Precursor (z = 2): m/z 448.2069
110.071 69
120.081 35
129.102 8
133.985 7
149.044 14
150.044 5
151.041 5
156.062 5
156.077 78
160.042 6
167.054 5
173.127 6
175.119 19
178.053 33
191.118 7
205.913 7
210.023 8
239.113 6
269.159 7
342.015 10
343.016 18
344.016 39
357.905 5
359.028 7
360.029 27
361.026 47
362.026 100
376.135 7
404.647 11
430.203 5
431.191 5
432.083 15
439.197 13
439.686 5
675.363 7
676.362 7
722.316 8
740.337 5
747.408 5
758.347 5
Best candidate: HTDSWLH 0.95
Mods: none
Share of listed intensity explained: 29%
Backbone bonds with an ion: 4 of 6
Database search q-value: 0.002
Source protein: Large subunit GTPase 1 homolog (LSG1, Q9H089)
Protein positions: 29-35
Cleavage: one end was not made by the enzyme
Peak assignments: Imm-H 110.071 | y1 156.077 | b2 239.113 | y2 269.159 | precursor-18^2 439.197 | precursor-17^2 439.686 | b6-18 722.316 | b6 740.337 | y6 758.347

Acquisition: The analysed material came from Homo sapiens. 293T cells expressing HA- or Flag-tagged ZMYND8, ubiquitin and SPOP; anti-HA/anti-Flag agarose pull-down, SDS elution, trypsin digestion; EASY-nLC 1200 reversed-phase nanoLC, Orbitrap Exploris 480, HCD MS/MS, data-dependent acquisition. Digestion of the proteins employed trypsin. Note that fragments of known charge are reported as if singly charged.